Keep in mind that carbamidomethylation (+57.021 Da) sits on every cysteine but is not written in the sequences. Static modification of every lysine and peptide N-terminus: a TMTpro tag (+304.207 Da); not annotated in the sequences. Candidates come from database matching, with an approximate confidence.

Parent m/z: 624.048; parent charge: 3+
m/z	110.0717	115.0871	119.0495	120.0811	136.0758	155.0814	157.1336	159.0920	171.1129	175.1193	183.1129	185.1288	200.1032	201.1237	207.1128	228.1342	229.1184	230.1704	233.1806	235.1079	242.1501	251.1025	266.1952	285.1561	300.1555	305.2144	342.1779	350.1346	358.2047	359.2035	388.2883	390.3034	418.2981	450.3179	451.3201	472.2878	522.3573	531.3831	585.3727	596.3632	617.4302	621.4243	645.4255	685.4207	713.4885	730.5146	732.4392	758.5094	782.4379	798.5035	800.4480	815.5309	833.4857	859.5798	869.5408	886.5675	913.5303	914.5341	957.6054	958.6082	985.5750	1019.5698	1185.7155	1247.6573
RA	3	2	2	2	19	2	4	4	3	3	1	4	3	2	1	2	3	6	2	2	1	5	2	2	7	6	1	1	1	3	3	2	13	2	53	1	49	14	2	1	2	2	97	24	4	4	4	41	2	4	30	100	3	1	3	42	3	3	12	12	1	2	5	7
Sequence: LLNIGAALDYAK
Chance of being right: 99%
Modifications: only the fixed ones | Chemical formula: C74[13C]14H146N16[15N]4O23 | Calculated mass: 1869.1221 Da | Bond coverage: 11 of 11 | Taxon: Python bivittatus | Precursor neutral mass: 1869.122 Da | Residues whose order the peaks leave open: none
Fragment annotation:
ion	m/z
Imm-Y	136.0758
internal-AL-CO	157.1336
internal-IG	171.1129
internal-AL	185.1288
internal-GAA	200.1032
internal-LD-CO	201.1237
internal-YA-CO	207.1128
internal-LN	228.1342
internal-LD	229.1184
internal-YA	235.1079
internal-IGA	242.1501
internal-NIG	285.1561
internal-ALD	300.1555
intact tag	305.2144
internal-DYA	350.1346
a1	390.3034
b1	418.2981
y1	451.3201
y2	522.3573
b2	531.3831
a3	617.4302
b3	645.4255
y3	685.4207
a4	730.5146
b4	758.5094
y4-H2O	782.4379
b5-NH3	798.5035
y4	800.4480
b5	815.5309
b6-NH3	869.5408
b6	886.5675
y5	913.5303
b7	957.6054
b7 13C	958.6082
b9	1185.7155

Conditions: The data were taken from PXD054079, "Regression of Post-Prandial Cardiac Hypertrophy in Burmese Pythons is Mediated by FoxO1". Sample source (organism): Python bivittatus. Digested with trypsin. For these measurements the instrument was Q Exactive HF-X. Fragments with a clear isotope pattern were recalculated as singly charged ions.